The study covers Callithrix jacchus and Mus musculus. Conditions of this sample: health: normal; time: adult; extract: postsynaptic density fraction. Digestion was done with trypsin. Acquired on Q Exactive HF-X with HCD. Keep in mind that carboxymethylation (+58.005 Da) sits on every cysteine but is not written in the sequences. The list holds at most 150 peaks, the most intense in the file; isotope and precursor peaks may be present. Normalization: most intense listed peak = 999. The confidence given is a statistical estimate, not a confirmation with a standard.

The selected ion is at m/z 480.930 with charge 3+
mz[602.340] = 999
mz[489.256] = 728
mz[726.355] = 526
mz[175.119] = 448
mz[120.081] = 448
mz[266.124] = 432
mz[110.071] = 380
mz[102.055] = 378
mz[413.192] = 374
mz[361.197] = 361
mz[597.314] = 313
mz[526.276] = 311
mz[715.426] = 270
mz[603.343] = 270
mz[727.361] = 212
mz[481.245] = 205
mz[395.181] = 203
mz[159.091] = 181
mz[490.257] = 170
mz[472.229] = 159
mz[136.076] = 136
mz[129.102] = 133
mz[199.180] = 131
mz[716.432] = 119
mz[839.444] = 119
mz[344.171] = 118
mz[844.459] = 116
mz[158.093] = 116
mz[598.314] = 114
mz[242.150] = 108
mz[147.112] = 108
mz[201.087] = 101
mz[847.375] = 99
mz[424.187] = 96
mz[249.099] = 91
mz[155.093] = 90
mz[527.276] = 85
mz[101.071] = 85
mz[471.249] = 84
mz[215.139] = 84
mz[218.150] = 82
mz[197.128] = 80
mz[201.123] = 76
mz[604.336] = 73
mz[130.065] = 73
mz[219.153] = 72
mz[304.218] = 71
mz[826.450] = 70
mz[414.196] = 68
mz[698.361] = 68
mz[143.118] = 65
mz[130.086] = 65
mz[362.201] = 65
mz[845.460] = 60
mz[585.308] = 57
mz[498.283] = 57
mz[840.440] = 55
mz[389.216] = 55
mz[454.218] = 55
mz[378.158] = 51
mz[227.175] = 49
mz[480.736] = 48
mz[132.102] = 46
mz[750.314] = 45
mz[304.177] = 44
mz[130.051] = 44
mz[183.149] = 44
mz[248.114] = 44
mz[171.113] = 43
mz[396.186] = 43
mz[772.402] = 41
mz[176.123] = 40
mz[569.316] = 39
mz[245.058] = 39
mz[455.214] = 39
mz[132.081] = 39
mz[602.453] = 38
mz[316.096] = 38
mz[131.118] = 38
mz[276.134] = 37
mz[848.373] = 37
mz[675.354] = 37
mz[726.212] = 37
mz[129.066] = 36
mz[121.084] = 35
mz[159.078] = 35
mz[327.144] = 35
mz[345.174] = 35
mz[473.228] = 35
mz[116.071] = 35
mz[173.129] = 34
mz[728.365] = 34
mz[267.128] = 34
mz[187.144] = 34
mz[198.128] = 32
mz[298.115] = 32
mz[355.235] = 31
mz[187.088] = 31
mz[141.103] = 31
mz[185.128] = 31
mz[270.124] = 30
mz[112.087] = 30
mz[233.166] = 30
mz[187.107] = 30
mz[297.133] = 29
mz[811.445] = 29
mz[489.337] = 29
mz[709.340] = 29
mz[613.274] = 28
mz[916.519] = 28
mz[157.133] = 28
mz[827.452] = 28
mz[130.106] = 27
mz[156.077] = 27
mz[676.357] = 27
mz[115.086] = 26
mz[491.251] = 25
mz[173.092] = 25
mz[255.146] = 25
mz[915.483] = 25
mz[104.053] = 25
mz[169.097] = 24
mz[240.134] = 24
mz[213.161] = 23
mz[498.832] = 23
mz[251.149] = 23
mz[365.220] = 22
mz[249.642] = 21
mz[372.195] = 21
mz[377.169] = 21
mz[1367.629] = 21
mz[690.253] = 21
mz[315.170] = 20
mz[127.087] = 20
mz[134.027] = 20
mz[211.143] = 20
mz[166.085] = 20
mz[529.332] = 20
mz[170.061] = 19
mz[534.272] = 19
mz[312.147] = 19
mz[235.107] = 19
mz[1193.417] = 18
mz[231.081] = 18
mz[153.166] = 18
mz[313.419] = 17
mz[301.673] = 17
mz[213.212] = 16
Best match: HQFLAEILQWR (prob. 99%)
PTMs: none
Molecular formula: C68H101N19O16
Monoisotopic mass: 1439.7674 Da
Explained intensity: 72%
Bonds covered: 9 of 10
Fragment ions:
y1	175.12
y2	361.20
y3	489.26
y4	602.34
y4²⁺	301.67
y5	715.43
y6	844.46
b2	266.12
b3	413.19
b4	526.28
b5	597.31
b6	726.36
b7	839.44
y1-NH3	158.09
y2-NH3	344.17
y3-H2O	471.25
y3-NH3	472.23
y4-NH3	585.31
y6-H2O	826.45
b2-H2O	248.11
b2-NH3	249.10
b3-H2O	395.18
a4	498.28
a5	569.32
a6	698.36
a7	811.45
internal-LA-CO	157.13
internal-AE-CO	173.09
internal-LA	185.13
internal-IL-CO	199.18
internal-AE	201.09
internal-IL	227.18
internal-LQ	242.15
internal-QF	276.13
internal-ILQ	355.24
internal-QFL	389.22
imm(Q)	101.07
imm(E)	102.06
imm(H)	110.07
imm(R-NH3)	112.09
imm(F)	120.08
imm(W)	159.09
imm(F) isotope	121.08
y1 isotope	176.12
b2 isotope	267.13
y2-NH3 isotope	345.17
y2 isotope	362.20
b3-H2O isotope	396.19
b3 isotope	414.20
y3-NH3 isotope	473.23
y3 isotope	490.26
b4 isotope	527.28
b5 isotope	598.31
y4 isotope	603.34
y5 isotope	716.43
b6 isotope	727.36
b6 2nd isotope	728.37
y6-H2O isotope	827.45
b7 isotope	840.44
y6 isotope	845.46